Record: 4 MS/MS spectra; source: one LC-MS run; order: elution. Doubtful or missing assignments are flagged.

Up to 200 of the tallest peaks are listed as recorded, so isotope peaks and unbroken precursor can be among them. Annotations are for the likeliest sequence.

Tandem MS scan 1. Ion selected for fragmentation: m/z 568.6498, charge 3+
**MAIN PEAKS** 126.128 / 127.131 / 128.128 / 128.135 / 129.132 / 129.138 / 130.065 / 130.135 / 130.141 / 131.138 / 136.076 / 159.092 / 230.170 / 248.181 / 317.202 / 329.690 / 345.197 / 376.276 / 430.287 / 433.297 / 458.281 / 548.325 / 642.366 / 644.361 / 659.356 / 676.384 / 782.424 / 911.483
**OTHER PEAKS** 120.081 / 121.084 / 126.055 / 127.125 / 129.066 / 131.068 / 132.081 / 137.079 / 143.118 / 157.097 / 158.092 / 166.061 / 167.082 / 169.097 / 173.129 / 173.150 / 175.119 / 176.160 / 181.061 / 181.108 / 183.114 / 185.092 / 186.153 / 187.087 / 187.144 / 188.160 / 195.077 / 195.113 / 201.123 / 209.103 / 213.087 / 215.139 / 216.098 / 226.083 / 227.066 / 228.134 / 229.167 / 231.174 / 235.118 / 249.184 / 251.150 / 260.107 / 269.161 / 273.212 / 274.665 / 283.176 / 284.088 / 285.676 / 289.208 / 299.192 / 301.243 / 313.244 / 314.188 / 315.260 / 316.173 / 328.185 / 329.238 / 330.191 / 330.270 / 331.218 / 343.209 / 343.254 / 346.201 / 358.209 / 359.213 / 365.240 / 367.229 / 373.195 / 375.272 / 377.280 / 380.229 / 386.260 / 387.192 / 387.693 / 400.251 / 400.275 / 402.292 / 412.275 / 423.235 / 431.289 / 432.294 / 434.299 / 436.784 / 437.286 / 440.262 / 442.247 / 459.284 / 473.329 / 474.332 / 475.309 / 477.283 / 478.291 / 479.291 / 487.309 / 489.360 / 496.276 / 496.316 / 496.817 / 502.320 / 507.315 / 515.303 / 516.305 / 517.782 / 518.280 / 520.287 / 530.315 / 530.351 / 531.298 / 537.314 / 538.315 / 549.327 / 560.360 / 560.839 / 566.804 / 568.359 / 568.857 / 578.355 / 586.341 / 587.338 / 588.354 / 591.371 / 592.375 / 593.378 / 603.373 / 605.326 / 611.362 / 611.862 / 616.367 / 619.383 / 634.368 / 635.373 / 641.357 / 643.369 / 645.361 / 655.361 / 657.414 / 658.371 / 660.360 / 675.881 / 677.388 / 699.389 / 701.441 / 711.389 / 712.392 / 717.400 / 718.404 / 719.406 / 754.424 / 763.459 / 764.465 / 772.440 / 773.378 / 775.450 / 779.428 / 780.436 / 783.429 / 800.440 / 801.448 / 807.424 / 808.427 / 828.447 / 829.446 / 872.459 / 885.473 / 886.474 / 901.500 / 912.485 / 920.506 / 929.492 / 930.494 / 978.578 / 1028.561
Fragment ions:
y1: 376.28
y2: 433.30
y3: 548.33
y3^2: 274.67
y4: 676.38
y5: 775.45
b1: 317.20
b2: 430.29
b4: 642.37
b5: 828.45
b6: 929.49
b7: 1028.56
y3-H2O: 530.32
y3-NH3: 531.30
y4-H2O: 658.37
y4-NH3: 659.36
b2-H2O: 412.28
b6-H2O: 911.48
a1: 289.21
a2: 402.29
a6: 901.50
imm W: 159.09
whole tag: 230.17
tag reporter: 126.13
tag reporter: 127.13
tag reporter: 127.13
tag reporter: 128.13
tag reporter: 128.14
tag reporter: 129.13
tag reporter: 129.14
tag reporter: 130.14
tag reporter: 130.14
tag reporter: 131.14
whole tag isotope: 231.17
y1 isotope: 377.28
b2 isotope: 431.29
b2 2nd isotope: 432.29
y2 isotope: 434.30
y3 isotope: 549.33
b4 isotope: 643.37
y4-NH3 isotope: 660.36
y4 isotope: 677.39
b5 isotope: 829.45
b6-H2O isotope: 912.49
b6 isotope: 930.49
Candidate: [TMT6plex]-SLPDWTVQN[Deamidated]GK[TMT6plex]
Probability: 99%

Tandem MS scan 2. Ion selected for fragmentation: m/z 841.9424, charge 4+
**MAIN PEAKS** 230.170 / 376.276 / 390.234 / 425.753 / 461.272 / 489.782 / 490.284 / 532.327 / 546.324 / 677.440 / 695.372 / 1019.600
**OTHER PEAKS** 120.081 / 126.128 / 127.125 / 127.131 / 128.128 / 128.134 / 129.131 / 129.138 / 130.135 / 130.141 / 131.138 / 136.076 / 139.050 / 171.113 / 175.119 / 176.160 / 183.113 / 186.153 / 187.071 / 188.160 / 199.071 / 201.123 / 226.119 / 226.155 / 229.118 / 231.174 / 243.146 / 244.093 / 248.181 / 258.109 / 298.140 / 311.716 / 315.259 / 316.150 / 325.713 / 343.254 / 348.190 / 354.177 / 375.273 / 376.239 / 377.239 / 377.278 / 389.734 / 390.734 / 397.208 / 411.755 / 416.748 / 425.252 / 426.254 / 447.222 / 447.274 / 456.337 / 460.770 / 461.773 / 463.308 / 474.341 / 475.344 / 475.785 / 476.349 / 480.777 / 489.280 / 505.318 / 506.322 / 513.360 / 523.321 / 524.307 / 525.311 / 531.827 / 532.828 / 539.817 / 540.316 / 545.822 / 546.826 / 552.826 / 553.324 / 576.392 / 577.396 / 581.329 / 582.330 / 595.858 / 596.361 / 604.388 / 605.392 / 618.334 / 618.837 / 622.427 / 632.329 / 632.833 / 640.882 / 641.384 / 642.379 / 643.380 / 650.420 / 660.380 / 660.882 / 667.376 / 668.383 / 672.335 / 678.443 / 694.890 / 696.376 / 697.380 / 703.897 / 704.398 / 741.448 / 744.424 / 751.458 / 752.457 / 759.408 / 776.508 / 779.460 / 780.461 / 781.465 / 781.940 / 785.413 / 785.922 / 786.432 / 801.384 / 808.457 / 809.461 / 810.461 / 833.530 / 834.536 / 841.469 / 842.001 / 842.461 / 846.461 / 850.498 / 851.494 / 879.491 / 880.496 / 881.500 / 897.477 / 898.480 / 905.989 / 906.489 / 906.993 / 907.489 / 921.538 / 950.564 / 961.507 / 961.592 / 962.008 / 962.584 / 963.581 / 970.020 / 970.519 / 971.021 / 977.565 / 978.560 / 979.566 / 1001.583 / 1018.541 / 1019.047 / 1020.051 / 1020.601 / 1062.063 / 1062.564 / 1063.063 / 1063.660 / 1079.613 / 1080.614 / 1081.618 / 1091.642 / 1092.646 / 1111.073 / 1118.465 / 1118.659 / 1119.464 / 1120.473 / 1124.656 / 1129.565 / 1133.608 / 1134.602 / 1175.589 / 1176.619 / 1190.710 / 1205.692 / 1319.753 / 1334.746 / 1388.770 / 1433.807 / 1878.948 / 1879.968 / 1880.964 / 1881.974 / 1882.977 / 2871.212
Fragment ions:
y1: 376.28
y2: 505.32
y3: 604.39
y4: 751.46
y6: 961.59
y7: 1124.66
y8^2: 640.88
y10^2: 785.41
y12^2: 905.99
y13^2: 970.02
y14^2: 1018.54
y15^2: 1062.06
b2: 524.31
b3: 581.33
b4: 695.37
b5: 808.46
b6: 879.49
b7: 978.56
y12-NH3^2: 897.48
y13-NH3^2: 961.51
b9-CH4SO: 1176.62
a4: 667.38
a5: 780.46
a6: 851.49
a7: 950.56
internal PQQ: 354.18
imm F: 120.08
imm Y: 136.08
whole tag: 230.17
tag reporter: 126.13
tag reporter: 127.13
tag reporter: 127.13
tag reporter: 128.13
tag reporter: 128.13
tag reporter: 129.13
tag reporter: 129.14
tag reporter: 130.14
tag reporter: 130.14
tag reporter: 131.14
whole tag isotope: 231.17
y1 isotope: 377.28
y2 isotope: 506.32
b2 isotope: 525.31
b3 isotope: 582.33
y3 isotope: 605.39
y8^2 isotope: 641.38
a4 isotope: 668.38
b4 isotope: 696.38
b4 2nd isotope: 697.38
y4 isotope: 752.46
a5 isotope: 781.47
y10^2 isotope: 785.92
b5 isotope: 809.46
b5 2nd isotope: 810.46
b6 isotope: 880.50
b6 2nd isotope: 881.50
y12^2 isotope: 906.49
y12^2 2nd isotope: 906.99
y12^2 3rd isotope: 907.49
y13-NH3^2 isotope: 962.01
y13^2 isotope: 970.52
y13^2 2nd isotope: 971.02
b7 isotope: 979.57
y14^2 isotope: 1019.05
y15^2 isotope: 1062.56
y15^2 2nd isotope: 1063.06
Candidate: [TMT6plex]-FFGNLAVM[Oxidation]DSPQQIC[Carbamidomethyl]ERYPIFVEK[TMT6plex] at M+2
Probability: 99%

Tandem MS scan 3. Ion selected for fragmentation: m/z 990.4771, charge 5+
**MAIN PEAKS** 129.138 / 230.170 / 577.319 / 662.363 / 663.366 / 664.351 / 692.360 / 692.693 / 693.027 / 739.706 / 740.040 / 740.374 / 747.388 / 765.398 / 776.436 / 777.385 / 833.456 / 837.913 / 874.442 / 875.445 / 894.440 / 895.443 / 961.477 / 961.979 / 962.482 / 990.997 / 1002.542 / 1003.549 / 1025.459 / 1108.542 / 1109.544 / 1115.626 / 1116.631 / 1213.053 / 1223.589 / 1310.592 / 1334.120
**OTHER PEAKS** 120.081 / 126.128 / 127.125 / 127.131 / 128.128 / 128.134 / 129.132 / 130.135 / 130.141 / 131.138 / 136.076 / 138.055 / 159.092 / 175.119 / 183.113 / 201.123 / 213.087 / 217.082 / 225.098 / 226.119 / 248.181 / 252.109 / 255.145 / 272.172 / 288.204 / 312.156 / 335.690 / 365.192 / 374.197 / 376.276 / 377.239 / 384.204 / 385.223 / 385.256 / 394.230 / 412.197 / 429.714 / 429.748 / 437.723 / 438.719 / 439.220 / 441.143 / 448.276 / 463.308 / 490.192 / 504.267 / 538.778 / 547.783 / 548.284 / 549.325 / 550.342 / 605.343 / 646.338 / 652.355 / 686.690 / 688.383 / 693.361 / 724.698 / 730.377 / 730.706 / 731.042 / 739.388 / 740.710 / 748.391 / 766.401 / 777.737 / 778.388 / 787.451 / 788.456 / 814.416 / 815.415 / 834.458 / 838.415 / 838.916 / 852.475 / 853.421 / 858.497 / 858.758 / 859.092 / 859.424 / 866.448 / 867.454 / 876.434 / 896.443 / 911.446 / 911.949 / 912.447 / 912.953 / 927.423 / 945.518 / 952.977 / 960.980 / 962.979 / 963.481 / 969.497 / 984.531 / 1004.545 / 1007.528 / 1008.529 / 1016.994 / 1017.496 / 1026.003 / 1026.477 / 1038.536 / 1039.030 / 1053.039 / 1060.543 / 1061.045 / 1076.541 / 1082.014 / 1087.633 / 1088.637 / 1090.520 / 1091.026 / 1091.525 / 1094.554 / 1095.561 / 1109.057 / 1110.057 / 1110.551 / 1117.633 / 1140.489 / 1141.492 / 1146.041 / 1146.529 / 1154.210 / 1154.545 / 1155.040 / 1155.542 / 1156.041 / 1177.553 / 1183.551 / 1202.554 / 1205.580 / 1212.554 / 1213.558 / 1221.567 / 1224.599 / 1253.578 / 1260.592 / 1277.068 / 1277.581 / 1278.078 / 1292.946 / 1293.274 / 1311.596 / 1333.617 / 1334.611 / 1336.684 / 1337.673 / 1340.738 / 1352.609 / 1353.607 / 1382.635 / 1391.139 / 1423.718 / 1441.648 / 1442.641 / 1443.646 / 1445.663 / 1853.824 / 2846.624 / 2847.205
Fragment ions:
y1: 175.12
y2: 272.17
y3: 385.26
y5: 605.34
y6: 662.36
y7: 777.39
y8: 874.44
y8^2: 437.72
y9: 961.48
y10: 1108.54
y12: 1352.61
y16^2: 1026.00
y17^2: 1090.52
y18^2: 1155.04
y19^2: 1212.55
y20^2: 1277.07
y21^2: 1333.62
y22^3: 927.42
b1: 377.24
b2: 448.28
b3: 577.32
b4: 664.35
b5: 765.40
b6: 894.44
b7: 1007.53
b8: 1094.55
b9: 1223.59
b10: 1336.68
b11: 1423.72
b13^2: 837.91
b14^2: 911.45
b15^2: 960.98
y2-NH3: 255.15
y16-H2O^2: 1016.99
y17-NH3^2: 1082.01
y18-H2O^2: 1146.04
b4-H2O: 646.34
b5-H2O: 747.39
b6-H2O: 876.43
b8-H2O: 1076.54
b9-H2O: 1205.58
a3: 549.33
a6: 866.45
internal IS-H2O: 183.11
internal IS: 201.12
internal PD: 213.09
internal ES: 217.08
internal SH: 225.10
internal HN: 252.11
internal PDGGY: 490.19
internal PK[TMT6plex]DED: 814.42
imm F: 120.08
imm Y: 136.08
whole tag: 230.17
tag reporter: 126.13
tag reporter: 127.13
tag reporter: 127.13
tag reporter: 128.13
tag reporter: 128.13
tag reporter: 129.13
tag reporter: 129.14
tag reporter: 130.14
tag reporter: 130.14
tag reporter: 131.14
y6 isotope: 663.37
b5-H2O isotope: 748.39
b5 isotope: 766.40
y7 isotope: 778.39
internal PK[TMT6plex]DED isotope: 815.42
b13^2 isotope: 838.42
b13^2 2nd isotope: 838.92
a6 isotope: 867.45
y8 isotope: 875.45
b6 isotope: 895.44
b6 2nd isotope: 896.44
b14^2 isotope: 911.95
b14^2 2nd isotope: 912.45
b14^2 3rd isotope: 912.95
y9 isotope: 962.48
y9 2nd isotope: 963.48
b7 isotope: 1008.53
y16-H2O^2 isotope: 1017.50
y17^2 isotope: 1091.03
y17^2 2nd isotope: 1091.53
b8 isotope: 1095.56
y10 isotope: 1109.54
y10 2nd isotope: 1110.55
y18^2 isotope: 1155.54
y18^2 2nd isotope: 1156.04
y19^2 isotope: 1213.05
y19^2 2nd isotope: 1213.56
b9 isotope: 1224.60
y20^2 isotope: 1277.58
y20^2 2nd isotope: 1278.08
y21^2 isotope: 1334.12
y21^2 2nd isotope: 1334.61
y12 isotope: 1353.61
Candidate: [TMT6plex]-FAESTEISELSHNFVM[Oxidation]VNLEDEEEPK[TMT6plex]DEDFSPDGGYIPR at M+2
Probability: 70%
Alternatives: [TMT6plex]-FAESTEISELSHNFVM[Oxidation]VN[Deamidated]LEDEEEPK[TMT6plex]DEDFSPDGGYIPR at M+1, 25%

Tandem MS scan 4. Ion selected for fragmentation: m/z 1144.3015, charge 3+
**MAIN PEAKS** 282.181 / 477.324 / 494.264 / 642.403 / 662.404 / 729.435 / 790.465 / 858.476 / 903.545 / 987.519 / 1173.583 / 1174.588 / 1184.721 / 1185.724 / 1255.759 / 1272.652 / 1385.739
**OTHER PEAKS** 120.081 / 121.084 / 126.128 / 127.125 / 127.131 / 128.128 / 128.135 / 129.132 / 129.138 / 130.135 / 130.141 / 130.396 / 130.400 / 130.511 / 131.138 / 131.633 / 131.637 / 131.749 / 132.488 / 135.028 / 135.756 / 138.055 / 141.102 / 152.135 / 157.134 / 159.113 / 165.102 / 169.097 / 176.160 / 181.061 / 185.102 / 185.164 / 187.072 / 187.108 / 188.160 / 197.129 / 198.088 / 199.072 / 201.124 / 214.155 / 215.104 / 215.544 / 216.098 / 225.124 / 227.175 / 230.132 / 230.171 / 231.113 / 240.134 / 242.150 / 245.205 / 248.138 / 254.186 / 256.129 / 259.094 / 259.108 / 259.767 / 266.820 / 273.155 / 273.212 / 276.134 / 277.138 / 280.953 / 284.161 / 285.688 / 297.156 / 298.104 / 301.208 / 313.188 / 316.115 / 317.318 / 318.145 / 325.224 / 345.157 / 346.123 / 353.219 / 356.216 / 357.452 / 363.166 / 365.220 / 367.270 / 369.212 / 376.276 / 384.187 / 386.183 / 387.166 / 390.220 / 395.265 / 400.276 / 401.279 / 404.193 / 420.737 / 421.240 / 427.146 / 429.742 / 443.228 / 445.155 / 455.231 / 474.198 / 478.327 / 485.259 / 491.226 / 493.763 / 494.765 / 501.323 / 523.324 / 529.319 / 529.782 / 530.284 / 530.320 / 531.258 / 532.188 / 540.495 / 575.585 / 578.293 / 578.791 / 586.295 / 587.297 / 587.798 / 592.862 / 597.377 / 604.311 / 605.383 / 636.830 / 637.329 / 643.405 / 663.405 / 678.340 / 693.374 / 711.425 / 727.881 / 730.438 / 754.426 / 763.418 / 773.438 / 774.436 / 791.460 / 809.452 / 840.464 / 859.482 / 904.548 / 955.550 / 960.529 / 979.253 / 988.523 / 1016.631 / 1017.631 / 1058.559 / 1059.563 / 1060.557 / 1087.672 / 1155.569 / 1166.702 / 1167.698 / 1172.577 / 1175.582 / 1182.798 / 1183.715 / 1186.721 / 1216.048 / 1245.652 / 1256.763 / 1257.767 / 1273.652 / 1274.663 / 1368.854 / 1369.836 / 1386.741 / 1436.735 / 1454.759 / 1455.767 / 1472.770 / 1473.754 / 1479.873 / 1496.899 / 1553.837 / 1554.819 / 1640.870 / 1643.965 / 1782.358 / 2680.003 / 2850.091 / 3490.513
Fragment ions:
y1: 376.28
y2: 477.32
y3: 605.38
y4: 662.40
y5: 790.47
y6: 903.55
y7: 1016.63
y8: 1087.67
y9: 1184.72
y9^2: 592.86
y10: 1255.76
y11: 1368.85
y12: 1496.90
y13: 1643.97
b1: 301.21
b2: 400.28
b3: 529.32
b4: 642.40
b5: 729.44
b6: 858.48
b7: 987.52
b8: 1058.56
b9: 1173.58
b10: 1272.65
b11: 1385.74
b12: 1472.77
y5-NH3: 773.44
y9-H2O: 1166.70
y9-NH3: 1167.70
y12-NH3: 1479.87
b5-H2O: 711.43
b6-H2O: 840.46
b9-H2O: 1155.57
b12-H2O: 1454.76
b13-H2O: 1553.84
b14-H2O: 1640.87
a1: 273.21
a3: 501.32
internal AP-CO: 141.10
internal SV-CO: 159.11
internal AP: 169.10
internal AD: 187.07
internal SV: 187.11
internal SQ-H2O: 198.09
internal LS: 201.12
internal QL-CO: 214.16
internal DV: 215.10
internal SQ: 216.10
internal IL: 227.18
internal APA: 240.13
internal QL: 242.15
internal QF-CO: 248.14
internal EE: 259.09
internal QF: 276.13
internal LAP: 282.18
internal EAD-H2O: 298.10
internal QLA: 313.19
internal EAD: 316.12
internal SQF-H2O: 345.16
internal SEE: 346.12
internal LAPA: 353.22
internal SQF: 363.17
internal PAIL: 395.27
internal QFQ: 404.19
internal EEAD: 445.16
internal SQFQ: 491.23
internal PAILQ: 523.32
imm F: 120.08
whole tag: 230.17
tag reporter: 126.13
tag reporter: 127.13
tag reporter: 127.13
tag reporter: 128.13
tag reporter: 128.14
tag reporter: 129.13
tag reporter: 129.14
tag reporter: 130.14
tag reporter: 130.14
tag reporter: 131.14
imm F isotope: 121.08
internal QF isotope: 277.14
b2 isotope: 401.28
y2 isotope: 478.33
b3 isotope: 530.32
b4 isotope: 643.41
y4 isotope: 663.41
b5 isotope: 730.44
y5-NH3 isotope: 774.44
b6 isotope: 859.48
y6 isotope: 904.55
b7 isotope: 988.52
y7 isotope: 1017.63
b8 isotope: 1059.56
b9 isotope: 1174.59
b9 2nd isotope: 1175.58
y9 isotope: 1185.72
y9 2nd isotope: 1186.72
y10 isotope: 1256.76
y10 2nd isotope: 1257.77
b10 isotope: 1273.65
b10 2nd isotope: 1274.66
b11 isotope: 1386.74
b12-H2O isotope: 1455.77
Candidate: [TMT6plex]-AVELSEEADVLSVSQFQLAPAILQGQTK[TMT6plex] at M+1
Probability: 99%

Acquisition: In terms of species, the sample is from Homo sapiens. Recorded for this sample: material: lung tissue; clinical group: never-smoker lung adenocarcinoma without EGFR or ALK alteration; extract: tryptic peptides, high-pH reversed-phase fraction, global proteome; fraction: 21. Digestion was done with trypsin. The mass spectrometer used was Q Exactive, with HCD as the fragmentation method.